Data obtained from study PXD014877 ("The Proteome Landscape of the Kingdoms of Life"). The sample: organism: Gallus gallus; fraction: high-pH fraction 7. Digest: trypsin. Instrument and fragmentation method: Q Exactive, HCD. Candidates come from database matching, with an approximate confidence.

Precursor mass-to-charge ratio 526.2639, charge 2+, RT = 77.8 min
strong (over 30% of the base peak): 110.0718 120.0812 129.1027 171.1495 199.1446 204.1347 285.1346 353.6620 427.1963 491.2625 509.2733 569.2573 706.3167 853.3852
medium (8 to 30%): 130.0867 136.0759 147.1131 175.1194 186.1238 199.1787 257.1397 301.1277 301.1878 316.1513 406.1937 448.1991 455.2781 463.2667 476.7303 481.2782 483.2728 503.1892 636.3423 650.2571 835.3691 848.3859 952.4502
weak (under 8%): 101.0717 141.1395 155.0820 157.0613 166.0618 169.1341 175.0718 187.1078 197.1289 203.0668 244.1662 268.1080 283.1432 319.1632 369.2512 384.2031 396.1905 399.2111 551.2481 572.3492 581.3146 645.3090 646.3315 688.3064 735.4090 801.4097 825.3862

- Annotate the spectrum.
  - a2, 171.15
- y7, 853.39
- y2, 204.13
- y5, 569.26
- y6, 706.32
- y7^2, 427.20
- b2, 199.14
- y5^2, 285.13
- y1-H2O, 129.10
- y6^2, 353.66
- Imm-F, 120.08
- Imm-H, 110.07
- y4, 406.19
- y8^2, 476.73
- int HYSD, 503.19
- y1, 147.11
- y1-NH3, 130.09
- Imm-Y, 136.08
- int FHY, 448.20
- y8, 952.45
- b4, 483.27
- y2-H2O, 186.12
- a4, 455.28
- int HY, 301.13
- y7-H2O, 835.37
- int SD, 203.07
- y6-H2O, 688.31
- b5, 646.33
- y3, 319.16
- int VFH, 384.20
- y5-H2O, 551.25
- y2-NH3, 187.11
- int SD-CO, 175.07

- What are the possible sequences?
  VVFHYSDGK
Confidence in the match: high